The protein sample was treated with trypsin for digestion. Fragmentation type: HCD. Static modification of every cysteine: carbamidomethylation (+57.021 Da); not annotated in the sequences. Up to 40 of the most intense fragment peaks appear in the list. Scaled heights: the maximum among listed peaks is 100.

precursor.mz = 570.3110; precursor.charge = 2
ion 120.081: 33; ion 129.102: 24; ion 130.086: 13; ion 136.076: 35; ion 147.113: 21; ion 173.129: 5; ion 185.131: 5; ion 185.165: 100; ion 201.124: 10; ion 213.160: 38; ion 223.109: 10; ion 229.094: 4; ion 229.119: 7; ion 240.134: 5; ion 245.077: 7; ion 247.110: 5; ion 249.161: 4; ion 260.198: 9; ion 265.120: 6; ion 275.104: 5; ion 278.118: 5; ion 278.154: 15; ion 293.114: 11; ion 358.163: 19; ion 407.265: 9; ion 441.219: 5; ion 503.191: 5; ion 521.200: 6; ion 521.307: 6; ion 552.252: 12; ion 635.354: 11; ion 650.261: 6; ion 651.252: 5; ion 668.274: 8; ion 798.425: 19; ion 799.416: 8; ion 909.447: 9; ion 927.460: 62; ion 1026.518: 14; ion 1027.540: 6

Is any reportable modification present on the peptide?
None.

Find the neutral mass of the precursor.
1138.607 Da, the result of (m/z minus 1.00728) times 2.

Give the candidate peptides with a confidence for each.
  LVEYNNFLK, probability 99%

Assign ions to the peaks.
y1 +K = 147.113 | y2 +L = 260.198 | y3 +F = 407.265 | y4 +N = 521.307 | y5 +N = 635.354 | y6 +Y = 798.425 | y7 +E = 927.460 | b2 +LV = 213.160 | y1-H2O = 129.102 | y1-NH3 = 130.086 | y7-H2O = 909.447 | a2 = 185.165 | internal VE-CO = 201.124 | internal NN = 229.094 | internal VE = 229.119 | internal EY-CO = 265.120 | internal EY-H2O = 275.104 | internal EY = 293.114 | internal EYNN = 521.200 | imm(F) = 120.081 | imm(Y) = 136.076

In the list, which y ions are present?
y1, y2, y3, y4, y5, y6 and y7.

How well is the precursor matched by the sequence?
With a calculated m/z of 570.3084, the error comes to +4.5 ppm.

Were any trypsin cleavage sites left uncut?
Zero missed sites.

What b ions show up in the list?
b2.